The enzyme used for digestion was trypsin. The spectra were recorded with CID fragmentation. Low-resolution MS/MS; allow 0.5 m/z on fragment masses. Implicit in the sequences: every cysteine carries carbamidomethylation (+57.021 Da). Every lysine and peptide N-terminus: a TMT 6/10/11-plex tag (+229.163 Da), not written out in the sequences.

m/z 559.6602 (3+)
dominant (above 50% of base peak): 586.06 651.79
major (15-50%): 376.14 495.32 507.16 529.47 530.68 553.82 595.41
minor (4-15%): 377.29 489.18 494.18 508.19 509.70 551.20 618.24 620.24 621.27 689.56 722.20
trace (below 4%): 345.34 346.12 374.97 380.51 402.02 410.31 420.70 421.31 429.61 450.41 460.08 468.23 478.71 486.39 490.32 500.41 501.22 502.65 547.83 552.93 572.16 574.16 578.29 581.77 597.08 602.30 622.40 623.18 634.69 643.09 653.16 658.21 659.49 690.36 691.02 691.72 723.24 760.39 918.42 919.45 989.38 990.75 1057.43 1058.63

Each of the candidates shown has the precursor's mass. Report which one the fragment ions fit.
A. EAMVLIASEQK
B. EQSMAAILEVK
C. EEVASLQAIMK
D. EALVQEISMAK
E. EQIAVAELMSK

(C)
Matching the b and y ions to the spectrum gives 3 for A, 5 for B, 10 for C, 3 for D and 3 for E.

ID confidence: 0.99
Labelled peaks:
376.14: y1
377.29: y1 13C
410.31: y5++
420.70: b6-H2O++
429.61: b6++
460.08: a2
489.18: y2-H2O
490.32: y2-H2O 13C
501.22: y7-H2O++
507.16: y2
529.47: b8++
553.82: precursor-H2O+++
586.06: b9++
595.41: y9++
620.24: y3
621.27: y3 13C
651.79: b10++